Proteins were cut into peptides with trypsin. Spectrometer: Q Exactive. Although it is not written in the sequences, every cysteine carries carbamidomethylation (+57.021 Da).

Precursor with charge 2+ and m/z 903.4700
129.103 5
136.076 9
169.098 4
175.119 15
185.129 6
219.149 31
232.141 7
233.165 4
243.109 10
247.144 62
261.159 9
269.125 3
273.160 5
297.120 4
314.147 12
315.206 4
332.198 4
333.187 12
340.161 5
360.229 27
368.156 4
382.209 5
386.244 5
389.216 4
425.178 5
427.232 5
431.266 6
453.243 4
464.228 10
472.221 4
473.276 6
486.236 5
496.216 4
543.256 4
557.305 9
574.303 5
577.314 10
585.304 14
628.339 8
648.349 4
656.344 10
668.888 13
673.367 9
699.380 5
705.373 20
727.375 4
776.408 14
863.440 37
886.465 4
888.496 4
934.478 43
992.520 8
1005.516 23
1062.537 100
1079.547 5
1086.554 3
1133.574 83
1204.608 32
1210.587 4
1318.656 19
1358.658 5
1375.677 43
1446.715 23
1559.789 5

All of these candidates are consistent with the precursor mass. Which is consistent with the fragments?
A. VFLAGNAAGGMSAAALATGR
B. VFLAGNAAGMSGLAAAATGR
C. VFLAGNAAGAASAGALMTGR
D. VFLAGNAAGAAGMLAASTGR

It is C, VFLAGNAAGAASAGALMTGR. Looking at matched b and y ions, we get 15 for A, 15 for B, 22 for C and 17 for D.

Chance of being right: 99%
Annotation: {"y1": 175.119, "int. LA": 185.129, "a2": 219.149, "y2": 232.141, "int. FL-28": 233.165, "int. AGN": 243.109, "b2": 247.144, "int. FL": 261.159, "int. AGNA": 314.147, "int. FLA": 332.198, "y3": 333.187, "b3": 360.229, "int. FLAG": 389.216, "b4": 431.266, "y4": 464.228, "y5": 577.314, "b6-17": 585.304, "y6": 648.349, "b7-17": 656.344, "b7": 673.367, "y7": 705.373, "b8-17": 727.375, "y8": 776.408, "y9": 863.440, "y10": 934.478, "y11": 1005.516, "y12": 1062.537, "y13": 1133.574, "y14": 1204.608, "y15": 1318.656, "y16-17": 1358.658, "y16": 1375.677, "y17": 1446.715, "y18": 1559.789}